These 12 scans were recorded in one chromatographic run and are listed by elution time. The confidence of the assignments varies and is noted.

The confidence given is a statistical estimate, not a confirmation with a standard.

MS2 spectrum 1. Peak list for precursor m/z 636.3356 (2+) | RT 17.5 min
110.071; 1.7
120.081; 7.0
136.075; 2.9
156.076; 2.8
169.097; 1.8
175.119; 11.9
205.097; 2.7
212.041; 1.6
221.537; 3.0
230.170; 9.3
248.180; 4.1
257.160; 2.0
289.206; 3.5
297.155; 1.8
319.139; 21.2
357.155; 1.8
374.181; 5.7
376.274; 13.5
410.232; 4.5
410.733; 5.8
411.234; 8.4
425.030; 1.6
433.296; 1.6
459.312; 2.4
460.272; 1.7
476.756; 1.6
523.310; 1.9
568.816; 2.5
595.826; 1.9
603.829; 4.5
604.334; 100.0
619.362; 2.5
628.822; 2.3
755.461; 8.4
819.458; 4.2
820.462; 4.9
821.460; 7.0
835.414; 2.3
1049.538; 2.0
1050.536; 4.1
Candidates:
  (tmt)-SM(ox)NYSAVVR (confidence 60%)
  anything else (confidence 40%)
Fragment assignments: 136.075 is imm(Y), 175.119 is y1, 230.170 is whole tag, 257.160 is y2-17, 289.206 is a1, 604.334 is precursor-64^2, 835.414 is b6-64

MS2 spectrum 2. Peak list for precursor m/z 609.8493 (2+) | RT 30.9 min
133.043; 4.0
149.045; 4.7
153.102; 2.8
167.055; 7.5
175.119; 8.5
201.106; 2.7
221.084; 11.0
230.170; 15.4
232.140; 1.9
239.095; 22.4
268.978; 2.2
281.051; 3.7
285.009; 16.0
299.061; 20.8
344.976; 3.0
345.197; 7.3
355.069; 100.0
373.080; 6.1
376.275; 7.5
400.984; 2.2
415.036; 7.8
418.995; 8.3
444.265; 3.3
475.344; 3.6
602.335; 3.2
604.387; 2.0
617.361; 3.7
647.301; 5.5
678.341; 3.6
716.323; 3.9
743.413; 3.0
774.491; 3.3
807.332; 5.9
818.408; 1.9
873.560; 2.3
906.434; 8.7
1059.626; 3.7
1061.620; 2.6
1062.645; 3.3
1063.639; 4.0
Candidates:
  (tmt)-SGLDESILR (confidence 90%)
Precursor error: +1.8 ppm
Bonds covered: 3 of 8
Fragment assignments: 175.119 is y1, 230.170 is whole tag, 602.335 is b4, 617.361 is y5, 818.408 is b6
Further peaks fit a co-eluting peptide: (tmt)-DVGLEVK(tmt) (2+), giving 376.275 is y1, 444.265 is b2, 475.344 is y2, 604.387 is y3, 743.413 is b5, 774.491 is y5, 873.560 is y6

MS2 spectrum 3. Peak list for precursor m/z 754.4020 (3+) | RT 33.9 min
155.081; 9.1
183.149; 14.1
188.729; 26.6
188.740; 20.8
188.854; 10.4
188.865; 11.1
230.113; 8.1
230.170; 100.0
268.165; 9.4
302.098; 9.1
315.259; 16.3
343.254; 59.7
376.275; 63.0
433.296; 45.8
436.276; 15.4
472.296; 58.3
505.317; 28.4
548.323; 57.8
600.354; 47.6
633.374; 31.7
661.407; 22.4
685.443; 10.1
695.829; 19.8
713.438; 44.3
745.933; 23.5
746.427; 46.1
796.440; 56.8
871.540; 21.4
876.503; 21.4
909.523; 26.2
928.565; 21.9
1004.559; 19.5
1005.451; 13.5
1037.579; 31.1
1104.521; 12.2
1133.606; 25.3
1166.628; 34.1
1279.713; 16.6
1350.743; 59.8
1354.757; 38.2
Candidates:
  (tmt)-VGNGM(ox)DEGVTQGPLIDGK(tmt) (confidence 90%)
Precursor error: +3.0 ppm
Bonds covered: 8 of 17
Fragment assignments: 230.170 is whole tag, 268.165 is int(GPL), 302.098 is int(DEG), 376.275 is y1, 433.296 is y2, 436.276 is y6^2, 548.323 is y3, 661.407 is y4, 871.540 is y6, 928.565 is y7, 1005.451 is b8, 1104.521 is b9
Further peaks fit a co-eluting peptide: (tmt)-LEQIYQEK(tmt) (2+), giving 472.296 is b2, 505.317 is y2, 600.354 is b3, 633.374 is y3, 713.438 is b4, 796.440 is y4, 876.503 is b5, 909.523 is y5, 1004.559 is b6, 1037.579 is y6, 1133.606 is b7, 1166.628 is y7

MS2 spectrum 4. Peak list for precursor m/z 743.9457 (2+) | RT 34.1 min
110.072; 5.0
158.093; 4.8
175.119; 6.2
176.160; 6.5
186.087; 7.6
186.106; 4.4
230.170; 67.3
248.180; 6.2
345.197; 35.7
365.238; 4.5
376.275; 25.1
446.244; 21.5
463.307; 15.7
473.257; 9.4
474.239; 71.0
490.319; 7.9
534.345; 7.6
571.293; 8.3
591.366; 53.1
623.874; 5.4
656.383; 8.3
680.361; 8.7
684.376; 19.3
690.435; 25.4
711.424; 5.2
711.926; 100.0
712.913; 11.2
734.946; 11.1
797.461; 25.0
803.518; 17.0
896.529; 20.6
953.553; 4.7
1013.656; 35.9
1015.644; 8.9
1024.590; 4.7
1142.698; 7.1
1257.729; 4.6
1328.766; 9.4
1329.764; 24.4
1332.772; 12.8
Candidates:
  (tmt)-DEPILVGASK(tmt) (confidence 99%)
Precursor error: -2.7 ppm
Bonds covered: 9 of 9
Fragment assignments: 230.170 is whole tag, 345.197 is b1, 376.275 is y1, 446.244 is a2, 463.307 is y2, 474.239 is b2, 534.345 is y3, 571.293 is b3, 591.366 is y4, 656.383 is a4, 684.376 is b4, 690.435 is y5, 734.946 is precursor-18^2, 797.461 is b5, 803.518 is y6, 896.529 is b6, 953.553 is b7, 1013.656 is y8, 1024.590 is b8, 1142.698 is y9

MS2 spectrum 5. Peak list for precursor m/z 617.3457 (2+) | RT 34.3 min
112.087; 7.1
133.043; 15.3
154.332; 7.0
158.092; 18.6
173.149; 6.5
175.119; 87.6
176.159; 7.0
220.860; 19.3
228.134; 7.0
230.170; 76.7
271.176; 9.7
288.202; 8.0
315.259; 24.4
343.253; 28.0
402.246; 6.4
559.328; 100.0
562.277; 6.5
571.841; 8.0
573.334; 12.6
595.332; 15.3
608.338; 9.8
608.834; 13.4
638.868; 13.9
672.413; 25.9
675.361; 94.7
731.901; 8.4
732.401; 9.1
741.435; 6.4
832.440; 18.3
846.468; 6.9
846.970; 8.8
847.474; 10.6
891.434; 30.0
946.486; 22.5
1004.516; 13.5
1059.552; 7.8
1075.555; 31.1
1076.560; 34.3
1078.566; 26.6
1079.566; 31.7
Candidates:
  (tmt)-ITDLC(cam)NLR (confidence 99%)
Precursor error: +1.5 ppm
Bonds covered: 6 of 7
Fragment assignments: 112.087 is imm(R-17), 133.043 is imm(C(cam)), 158.092 is y1-17, 175.119 is y1, 228.134 is int(NL), 230.170 is whole tag, 271.176 is y2-17, 288.202 is y2, 315.259 is a1, 343.253 is b1, 402.246 is y3, 559.328 is b3, 562.277 is y4, 608.338 is precursor-18^2, 608.834 is precursor-17^2, 672.413 is b4, 675.361 is y5, 832.440 is b5, 891.434 is y7, 946.486 is b6

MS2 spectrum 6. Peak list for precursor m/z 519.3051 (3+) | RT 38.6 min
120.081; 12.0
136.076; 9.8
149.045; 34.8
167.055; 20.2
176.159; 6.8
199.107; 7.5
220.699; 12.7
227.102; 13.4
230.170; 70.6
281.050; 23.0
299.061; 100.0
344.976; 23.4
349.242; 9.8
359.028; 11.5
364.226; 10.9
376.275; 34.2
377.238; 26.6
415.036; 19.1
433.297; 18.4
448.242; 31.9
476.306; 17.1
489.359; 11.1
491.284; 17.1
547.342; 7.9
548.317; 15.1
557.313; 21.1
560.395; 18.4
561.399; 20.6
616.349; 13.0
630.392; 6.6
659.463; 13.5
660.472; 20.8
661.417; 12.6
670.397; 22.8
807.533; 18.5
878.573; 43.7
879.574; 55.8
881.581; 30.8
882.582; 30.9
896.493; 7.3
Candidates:
  (tmt)-SLGEVGGPGALTLR (confidence 60%)
  (tmt)-TPELPELNGK(tmt) (confidence 20%)
  anything else (confidence 20%)
The evidence is split between these peptides.
Fragment assignments for the first candidate: 230.170 is whole tag, 364.226 is y7^2, 616.349 is b4, 630.392 is y6

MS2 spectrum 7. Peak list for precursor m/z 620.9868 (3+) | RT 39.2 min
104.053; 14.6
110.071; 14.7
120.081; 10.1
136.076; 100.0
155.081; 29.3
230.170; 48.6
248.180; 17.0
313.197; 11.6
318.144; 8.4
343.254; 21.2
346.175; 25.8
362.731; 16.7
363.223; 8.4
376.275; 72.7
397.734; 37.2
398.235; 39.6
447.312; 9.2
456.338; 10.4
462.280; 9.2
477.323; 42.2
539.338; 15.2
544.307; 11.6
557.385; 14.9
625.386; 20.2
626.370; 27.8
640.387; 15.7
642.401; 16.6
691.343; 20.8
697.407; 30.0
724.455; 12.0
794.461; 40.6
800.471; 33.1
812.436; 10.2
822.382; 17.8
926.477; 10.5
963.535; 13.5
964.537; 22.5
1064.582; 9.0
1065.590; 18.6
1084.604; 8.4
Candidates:
  (tmt)-WQM(ox)MINGESYK(tmt) (confidence 99%)
Precursor error: +3.8 ppm
Bonds covered: 8 of 10
Fragment assignments: 104.053 is imm(M), 136.076 is imm(Y), 230.170 is whole tag, 376.275 is y1, 539.338 is y2, 544.307 is b2, 626.370 is y3, 691.343 is b3, 812.436 is y5, 822.382 is b4, 926.477 is y6
Further peaks fit a co-eluting peptide: (tmt)-LLGETGYTPGYTK(tmt) (3+), giving 456.338 is b2, 477.323 is y2, 640.387 is y3, 642.401 is b4, 697.407 is y4, 794.461 is y5, 800.471 is b6, 963.535 is b7, 1064.582 is b8

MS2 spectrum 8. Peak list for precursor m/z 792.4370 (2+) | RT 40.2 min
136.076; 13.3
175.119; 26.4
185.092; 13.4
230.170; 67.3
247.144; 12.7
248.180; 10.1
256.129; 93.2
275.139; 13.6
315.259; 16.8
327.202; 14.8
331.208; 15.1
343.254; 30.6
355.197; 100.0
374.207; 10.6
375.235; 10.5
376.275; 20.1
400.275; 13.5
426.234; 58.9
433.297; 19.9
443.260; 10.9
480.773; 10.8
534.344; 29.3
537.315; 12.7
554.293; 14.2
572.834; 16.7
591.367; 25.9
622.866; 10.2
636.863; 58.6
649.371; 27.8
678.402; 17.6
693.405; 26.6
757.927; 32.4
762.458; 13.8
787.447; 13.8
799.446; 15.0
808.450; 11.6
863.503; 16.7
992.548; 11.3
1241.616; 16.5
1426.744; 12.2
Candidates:
  (tmt)-LGPYASYVETVR (confidence 90%)
Precursor error: +2.3 ppm
Bonds covered: 4 of 11
Fragment assignments: 136.076 is imm(Y), 175.119 is y1, 230.170 is whole tag, 315.259 is a1, 343.254 is b1, 375.235 is y3, 400.275 is b2, 1241.616 is y11
Further peaks fit a co-eluting peptide: (tmt)-DK(tmt)EELAQLETLDTGK(tmt) (3+), giving 376.275 is y1, 433.297 is y2, 534.344 is y3, 649.371 is y4, 762.458 is y5, 863.503 is y6, 992.548 is y7

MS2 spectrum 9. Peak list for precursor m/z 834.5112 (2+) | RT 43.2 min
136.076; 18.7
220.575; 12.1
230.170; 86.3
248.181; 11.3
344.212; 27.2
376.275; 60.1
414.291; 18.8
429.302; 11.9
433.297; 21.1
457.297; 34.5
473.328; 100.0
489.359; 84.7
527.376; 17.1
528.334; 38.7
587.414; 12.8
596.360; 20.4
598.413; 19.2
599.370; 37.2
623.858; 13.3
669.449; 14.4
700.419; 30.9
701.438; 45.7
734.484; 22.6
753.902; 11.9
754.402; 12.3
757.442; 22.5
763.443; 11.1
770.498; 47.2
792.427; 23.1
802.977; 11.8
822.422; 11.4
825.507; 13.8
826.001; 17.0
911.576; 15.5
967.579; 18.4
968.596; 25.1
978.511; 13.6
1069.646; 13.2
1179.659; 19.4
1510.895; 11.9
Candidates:
  (tmt)-NLAATGPLPDLK(tmt) (confidence 99%)
Precursor error: +3.3 ppm
Bonds covered: 9 of 11
Fragment assignments: 230.170 is whole tag, 344.212 is b1, 376.275 is y1, 429.302 is a2, 457.297 is b2, 489.359 is y2, 528.334 is b3, 599.370 is b4, 700.419 is b5, 701.438 is y4, 757.442 is b6, 825.507 is precursor-18^2, 826.001 is precursor-17^2, 911.576 is y6, 967.579 is b8, 968.596 is y7, 1069.646 is y8, 1179.659 is b10

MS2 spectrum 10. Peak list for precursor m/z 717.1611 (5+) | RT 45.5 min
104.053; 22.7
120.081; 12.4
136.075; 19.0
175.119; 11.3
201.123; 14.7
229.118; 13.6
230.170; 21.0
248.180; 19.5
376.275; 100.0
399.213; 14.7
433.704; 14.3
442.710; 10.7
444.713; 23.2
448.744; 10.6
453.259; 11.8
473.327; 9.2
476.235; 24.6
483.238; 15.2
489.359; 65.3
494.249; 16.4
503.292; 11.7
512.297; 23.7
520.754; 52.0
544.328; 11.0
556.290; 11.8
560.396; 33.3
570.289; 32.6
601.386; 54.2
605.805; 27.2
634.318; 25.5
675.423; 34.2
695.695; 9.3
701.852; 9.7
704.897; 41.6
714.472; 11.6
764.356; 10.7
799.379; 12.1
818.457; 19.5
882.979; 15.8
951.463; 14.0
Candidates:
  (tmt)-SHPDMSVGVAGYPEVHPEAESAMADLDALK(tmt) (confidence 90%)
Precursor error: +3.0 ppm
Bonds covered: 9 of 29
Fragment assignments: 104.053 is imm(M), 136.075 is imm(Y), 201.123 is int(EV-28), 229.118 is int(EV), 230.170 is whole tag, 376.275 is y1, 433.704 is b6-18^2, 442.710 is b6^2, 483.238 is b7-18^2, 489.359 is y2, 520.754 is b8^2, 560.396 is y3, 570.289 is b9^2, 605.805 is b10^2, 634.318 is b11^2, 675.423 is y4

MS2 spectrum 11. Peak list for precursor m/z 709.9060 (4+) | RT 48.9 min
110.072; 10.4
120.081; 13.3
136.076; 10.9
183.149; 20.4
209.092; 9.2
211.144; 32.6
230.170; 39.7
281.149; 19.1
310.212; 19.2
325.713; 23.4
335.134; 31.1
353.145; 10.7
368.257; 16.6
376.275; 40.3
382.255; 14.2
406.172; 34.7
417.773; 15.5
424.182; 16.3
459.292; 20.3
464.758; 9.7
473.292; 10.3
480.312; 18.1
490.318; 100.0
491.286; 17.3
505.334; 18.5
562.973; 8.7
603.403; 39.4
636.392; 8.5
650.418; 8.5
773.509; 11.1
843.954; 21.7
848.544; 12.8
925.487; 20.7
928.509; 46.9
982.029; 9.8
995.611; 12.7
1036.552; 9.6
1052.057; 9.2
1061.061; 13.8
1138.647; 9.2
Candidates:
  (tmt)-LHIGIATIDEQHEYLTGLINK(tmt) (confidence 99%)
Precursor error: +1.7 ppm
Bonds covered: 12 of 20
Fragment assignments: 110.072 is imm(H), 136.076 is imm(Y), 230.170 is whole tag, 325.713 is b4^2, 376.275 is y1, 382.255 is b5^2, 417.773 is b6^2, 459.292 is b7-18^2, 473.292 is y2-17, 480.312 is b2, 490.318 is y2, 562.973 is b13^3, 603.403 is y3, 650.418 is b4, 773.509 is y5, 843.954 is b13^2, 925.487 is b14^2, 982.029 is b15^2, 1052.057 is b17-18^2, 1061.061 is b17^2

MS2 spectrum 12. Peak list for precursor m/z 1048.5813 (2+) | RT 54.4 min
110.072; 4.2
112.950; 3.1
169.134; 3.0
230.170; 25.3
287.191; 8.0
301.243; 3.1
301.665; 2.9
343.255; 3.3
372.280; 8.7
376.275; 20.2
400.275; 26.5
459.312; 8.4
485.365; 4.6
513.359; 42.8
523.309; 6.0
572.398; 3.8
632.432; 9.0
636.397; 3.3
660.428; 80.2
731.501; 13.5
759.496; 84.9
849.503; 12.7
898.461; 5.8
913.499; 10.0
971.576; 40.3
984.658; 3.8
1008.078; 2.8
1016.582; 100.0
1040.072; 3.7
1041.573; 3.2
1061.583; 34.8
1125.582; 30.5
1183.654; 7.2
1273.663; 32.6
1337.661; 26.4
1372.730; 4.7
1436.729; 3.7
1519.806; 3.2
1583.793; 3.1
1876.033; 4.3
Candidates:
  (tmt)-GLLFVPDPDYNLM(ox)K(tmt) (confidence 99%)
Precursor error: +2.4 ppm
Bonds covered: 10 of 13
Fragment assignments: 230.170 is whole tag, 287.191 is b1, 372.280 is a2, 376.275 is y1, 400.275 is b2, 459.312 is y2-64, 485.365 is a3, 513.359 is b3, 523.309 is y2, 572.398 is y3-64, 632.432 is a4, 636.397 is y3, 660.428 is b4, 731.501 is a5, 759.496 is b5, 849.503 is y5-64, 913.499 is y5, 971.576 is b7, 1016.582 is precursor-64^2, 1040.072 is precursor-17^2, 1061.583 is y7-64, 1125.582 is y7, 1183.654 is b9, 1273.663 is y9-64, 1337.661 is y9, 1372.730 is y10-64, 1436.729 is y10, 1519.806 is y11-64, 1583.793 is y11

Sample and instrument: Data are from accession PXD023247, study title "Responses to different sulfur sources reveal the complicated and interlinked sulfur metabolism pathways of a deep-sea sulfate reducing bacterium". Taxonomy: Oceanidesulfovibrio marinus. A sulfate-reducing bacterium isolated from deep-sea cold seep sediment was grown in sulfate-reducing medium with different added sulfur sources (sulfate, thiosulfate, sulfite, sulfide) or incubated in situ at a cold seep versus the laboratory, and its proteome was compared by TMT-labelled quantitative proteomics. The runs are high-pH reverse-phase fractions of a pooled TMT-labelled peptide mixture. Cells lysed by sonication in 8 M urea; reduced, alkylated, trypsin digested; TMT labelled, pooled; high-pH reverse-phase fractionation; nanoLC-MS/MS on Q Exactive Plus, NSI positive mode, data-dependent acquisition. Sample details: run type: fraction series; strain: CS1; material: cells. Digestion: trypsin. These are HCD spectra acquired on Q Exactive Plus.